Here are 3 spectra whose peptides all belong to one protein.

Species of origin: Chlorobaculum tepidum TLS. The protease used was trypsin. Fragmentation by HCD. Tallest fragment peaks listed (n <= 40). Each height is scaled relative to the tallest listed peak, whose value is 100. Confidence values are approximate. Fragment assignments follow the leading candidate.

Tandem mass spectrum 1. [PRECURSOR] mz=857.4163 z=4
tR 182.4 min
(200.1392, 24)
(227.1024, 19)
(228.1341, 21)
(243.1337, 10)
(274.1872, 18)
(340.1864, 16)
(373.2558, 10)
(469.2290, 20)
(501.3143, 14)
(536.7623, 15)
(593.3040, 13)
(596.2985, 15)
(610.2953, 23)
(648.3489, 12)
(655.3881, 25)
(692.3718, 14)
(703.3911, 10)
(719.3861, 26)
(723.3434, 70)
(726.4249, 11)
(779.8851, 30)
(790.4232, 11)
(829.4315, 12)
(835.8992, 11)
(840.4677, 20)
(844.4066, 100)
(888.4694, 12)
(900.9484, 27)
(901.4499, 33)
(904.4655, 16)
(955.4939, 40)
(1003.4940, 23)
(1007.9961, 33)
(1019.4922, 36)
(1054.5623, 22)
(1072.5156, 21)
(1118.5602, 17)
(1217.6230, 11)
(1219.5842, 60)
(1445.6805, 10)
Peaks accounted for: y2 +VR = 274.19, y3 +V = 373.26, y4 +Q = 501.31, y5 +M[+15.9949] = 648.35, y6 +A = 719.39, y7 +A = 790.42, y8 +N = 904.47, y9 +D = 1019.49, y10 +V = 1118.56, b2 +NI = 228.13, b5 +VHE = 593.30, b6 +V = 692.37, b7 +H = 829.43, b9 +QD = 1072.52, b9++ = 536.76, b10 +F = 1219.58, b10++ = 610.30, b12 +PE = 1445.68, b12++ = 723.34, b13++ +I = 779.89, b14++ +E = 844.41, b15++ +L = 900.95, b17++ +VD = 1008.00, y6-CH4SO = 655.39, y7-CH4SO = 726.42, y8-CH4SO = 840.47, y9-CH4SO = 955.49, y10-CH4SO = 1054.56, y11-CH4SO = 1217.62, b14-NH3++ = 835.90, a2 = 200.14, PE internal = 227.10, EI internal = 243.13, PEI internal = 340.19, PEIE internal = 469.23, b15++ M+1 = 901.45
Assignment: NIVHEVHQDFPEIELVDMYVDNAAM[+15.9949]QVVR - secure, 99%

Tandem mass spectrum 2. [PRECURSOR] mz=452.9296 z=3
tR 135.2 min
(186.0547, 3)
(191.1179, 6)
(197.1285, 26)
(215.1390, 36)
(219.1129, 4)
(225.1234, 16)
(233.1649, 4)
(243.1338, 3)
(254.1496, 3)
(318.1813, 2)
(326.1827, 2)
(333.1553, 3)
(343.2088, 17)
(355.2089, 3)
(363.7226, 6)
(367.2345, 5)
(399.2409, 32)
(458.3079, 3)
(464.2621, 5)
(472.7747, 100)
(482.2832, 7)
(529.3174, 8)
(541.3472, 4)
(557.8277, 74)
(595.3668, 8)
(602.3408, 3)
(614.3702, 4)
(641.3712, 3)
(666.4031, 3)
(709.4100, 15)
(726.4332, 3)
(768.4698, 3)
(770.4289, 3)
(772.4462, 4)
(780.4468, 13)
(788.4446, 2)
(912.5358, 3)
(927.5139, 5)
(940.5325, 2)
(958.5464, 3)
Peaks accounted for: y3 +PAR = 343.21, y6 +NLR = 726.43, y6++ = 363.72, y7++ +A = 399.24, y8++ +F = 472.77, y9++ +L = 529.32, y10++ +G = 557.83, y11++ +L = 614.37, b2 +EL = 243.13, y3-NH3 = 326.18, y4-NH3 = 482.28, y5-NH3 = 595.37, y6-NH3 = 709.41, y6-NH3++ = 355.21, y7-NH3 = 780.45, y8-NH3 = 927.51, y8-NH3++ = 464.26, b2-H2O = 225.12, a2 = 215.14, FA-CO internal = 191.12, FA internal = 219.11, GLF internal = 318.18, FAN internal = 333.16
Assignment: ELGLFANLRPAR - secure, 99%

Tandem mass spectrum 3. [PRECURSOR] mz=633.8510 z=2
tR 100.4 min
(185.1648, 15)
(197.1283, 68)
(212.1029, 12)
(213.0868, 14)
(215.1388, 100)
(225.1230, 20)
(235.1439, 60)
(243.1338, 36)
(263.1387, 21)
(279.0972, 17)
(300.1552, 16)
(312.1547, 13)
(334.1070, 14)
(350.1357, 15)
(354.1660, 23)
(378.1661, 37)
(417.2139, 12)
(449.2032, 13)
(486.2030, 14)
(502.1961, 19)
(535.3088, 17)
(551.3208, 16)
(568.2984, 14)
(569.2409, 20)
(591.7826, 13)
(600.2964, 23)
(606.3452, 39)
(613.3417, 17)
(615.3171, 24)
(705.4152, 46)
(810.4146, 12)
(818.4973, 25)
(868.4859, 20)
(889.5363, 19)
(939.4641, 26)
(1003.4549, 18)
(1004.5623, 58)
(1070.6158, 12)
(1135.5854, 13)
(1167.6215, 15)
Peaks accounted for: y5 = 535.31, y6 +A = 606.35, y7 +V = 705.42, y8 +L = 818.50, y9 +A = 889.54, y10 +D = 1004.56, y11 +Y = 1167.62, b2 +VY = 263.14, b3 +D = 378.17, b4 +A = 449.20, a2 = 235.14, DAL internal = 300.16, YDA internal = 350.14
Assignment: VYDALVASSTLK - secure, 99%

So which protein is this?
3-isopropylmalate dehydrogenase (leuB, P59028).

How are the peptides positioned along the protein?
ELGLFANLRPAR (98-109), VYDALVASSTLK (110-121), NIVHEVHQDFPEIELVDMYVDNAAMQVVR (200-228).

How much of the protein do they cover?
53 of 352 residues; coverage 15%.